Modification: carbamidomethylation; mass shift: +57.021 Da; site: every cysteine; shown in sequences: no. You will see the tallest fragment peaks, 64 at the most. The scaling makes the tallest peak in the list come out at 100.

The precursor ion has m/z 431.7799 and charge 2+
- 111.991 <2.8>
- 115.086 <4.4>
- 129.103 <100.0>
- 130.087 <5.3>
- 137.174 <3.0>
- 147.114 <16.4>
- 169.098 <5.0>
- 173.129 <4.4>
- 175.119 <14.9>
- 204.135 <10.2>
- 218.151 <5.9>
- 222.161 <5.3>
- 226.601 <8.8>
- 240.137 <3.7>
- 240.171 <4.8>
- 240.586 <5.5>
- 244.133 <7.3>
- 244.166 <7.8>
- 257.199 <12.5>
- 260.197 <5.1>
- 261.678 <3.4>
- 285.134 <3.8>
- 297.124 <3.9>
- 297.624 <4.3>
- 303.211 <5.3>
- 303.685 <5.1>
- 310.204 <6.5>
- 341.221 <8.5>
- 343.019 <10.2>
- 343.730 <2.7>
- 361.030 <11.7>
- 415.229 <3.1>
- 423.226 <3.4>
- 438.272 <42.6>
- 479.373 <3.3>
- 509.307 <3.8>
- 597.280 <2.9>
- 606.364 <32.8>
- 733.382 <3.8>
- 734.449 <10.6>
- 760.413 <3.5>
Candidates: {"KKPAPPPK": "99%"}
PTMs: none; Monoisotopic mass: 861.5436 Da; Error: +1.9 ppm; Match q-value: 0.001; Precursor neutral mass: 861.545 Da; Residues the ladder does not order: none
Fragment ions: 129.10: y1-18; 438.27: y4; 606.36: y6; 147.11: y1; 257.20: b2; 734.45: y7; 341.22: y3; 244.17: y2; 310.20: b6^2+; 130.09: y1-17; 303.69: y6^2+; 240.17: b2-17; 509.31: y5; 261.68: b5^2+

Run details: The origin of the sample is Arabidopsis thaliana. Recorded for this sample: strain: Col-0; genotype: wild type; treatment: 15N metabolic labelling. Digestion was done with trypsin. Mass spectrometer Orbitrap Exploris 240, fragmentation HCD.